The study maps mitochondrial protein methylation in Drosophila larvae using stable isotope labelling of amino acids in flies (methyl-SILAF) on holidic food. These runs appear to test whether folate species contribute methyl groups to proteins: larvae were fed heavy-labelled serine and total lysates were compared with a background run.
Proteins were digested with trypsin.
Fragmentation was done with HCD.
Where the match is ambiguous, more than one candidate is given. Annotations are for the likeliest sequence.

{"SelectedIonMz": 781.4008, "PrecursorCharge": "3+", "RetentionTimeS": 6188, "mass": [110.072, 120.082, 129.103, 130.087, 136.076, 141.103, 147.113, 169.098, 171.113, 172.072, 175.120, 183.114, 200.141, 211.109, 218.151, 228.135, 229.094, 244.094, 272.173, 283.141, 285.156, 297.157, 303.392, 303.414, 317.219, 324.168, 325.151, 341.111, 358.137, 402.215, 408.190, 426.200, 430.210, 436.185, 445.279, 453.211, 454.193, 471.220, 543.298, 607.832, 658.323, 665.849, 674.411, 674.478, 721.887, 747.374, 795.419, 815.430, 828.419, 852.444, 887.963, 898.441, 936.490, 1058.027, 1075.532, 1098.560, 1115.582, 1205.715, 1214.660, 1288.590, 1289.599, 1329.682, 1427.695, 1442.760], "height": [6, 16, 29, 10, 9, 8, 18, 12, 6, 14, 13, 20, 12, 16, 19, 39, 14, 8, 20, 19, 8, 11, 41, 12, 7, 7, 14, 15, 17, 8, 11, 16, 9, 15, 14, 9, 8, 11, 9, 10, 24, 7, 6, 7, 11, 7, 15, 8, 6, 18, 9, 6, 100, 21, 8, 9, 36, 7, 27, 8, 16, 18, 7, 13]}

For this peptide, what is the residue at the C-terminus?
Residue: lysine (K).

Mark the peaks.
y1+ 147.113
y2+ 218.151
y3+ 317.219
y4+ 445.279
y11+ 1115.582
y12+ 1214.660
y12++ 607.832
y13+ 1329.682
y14+ 1442.760
y14++ 721.887
y15++ 795.419
y16++ 852.444
y17++ 887.963
y18++ 936.490
y21++ 1058.027
b2+ 228.135
b3+ 285.156
b5+ 471.220
y1-H2O+ 129.103
y1-NH3+ 130.087
y7-NH3+ 828.419
y11-NH3+ 1098.560
b2-NH3+ 211.109
b4-H2O+ 324.168
b4-NH3+ 325.151
b5-H2O+ 453.211
b5-NH3+ 454.193
a2+ 200.141
internal-PA-CO 141.103
internal-PA 169.098
internal-VA 171.113
internal-NG 172.072
internal-NGG 229.094
internal-DQ 244.094
internal-PAN 283.141
internal-NGGE 358.137
internal-PANF 430.210
internal-PANFL 543.298
internal-PANFLD 658.323
immonium F 120.082

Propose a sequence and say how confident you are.
LNGGEPANFLDVGGGVREDQVAK, 0.99